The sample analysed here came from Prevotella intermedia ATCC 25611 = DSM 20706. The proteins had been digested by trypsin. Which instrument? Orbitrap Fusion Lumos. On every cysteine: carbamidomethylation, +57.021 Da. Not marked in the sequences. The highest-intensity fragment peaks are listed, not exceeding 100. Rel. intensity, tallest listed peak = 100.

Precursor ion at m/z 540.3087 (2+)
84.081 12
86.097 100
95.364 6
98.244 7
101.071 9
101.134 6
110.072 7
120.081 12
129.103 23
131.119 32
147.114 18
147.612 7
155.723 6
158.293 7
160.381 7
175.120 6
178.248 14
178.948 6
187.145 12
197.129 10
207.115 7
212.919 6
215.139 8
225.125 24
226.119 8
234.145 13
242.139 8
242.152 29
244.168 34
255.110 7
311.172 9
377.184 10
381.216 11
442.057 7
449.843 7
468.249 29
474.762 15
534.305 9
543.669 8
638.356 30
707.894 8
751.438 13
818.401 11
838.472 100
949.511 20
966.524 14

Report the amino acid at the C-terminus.
Lysine, written K.

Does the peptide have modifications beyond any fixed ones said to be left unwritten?
No, none to report.

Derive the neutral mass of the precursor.
The calculation (m/z − 1.00728) × 2 returns 1078.603 Da.

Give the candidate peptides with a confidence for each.
IQSLGISFSK
ID confidence: firm, 99%

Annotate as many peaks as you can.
{"147.114": "y(1)", "234.145": "y(2)", "381.216": "y(3)", "468.249": "y(4)", "638.356": "y(6)", "751.438": "y(7)", "838.472": "y(8)", "966.524": "y(9)", "242.152": "b(2)", "129.103": "y(1)-H2O", "949.511": "y(9)-NH3", "474.762": "y(9)-H2O++", "225.125": "b(2)-NH3", "311.172": "b(3)-H2O", "84.081": "imm(K-NH3)", "86.097": "imm(L/I)", "101.071": "imm(Q)", "120.081": "imm(F)"}

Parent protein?
Thioesterase (CLI71_01655, A0A0H5AYW1), residues 43 to 52; number of other genes with the same peptide: 1.

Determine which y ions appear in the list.
y1, y2, y3, y4, y6, y7, y8 and y9.

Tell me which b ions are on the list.
b2.

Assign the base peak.
What appears at m/z 86.097 is imm(L/I), namely the immonium ion of leucine or isoleucine.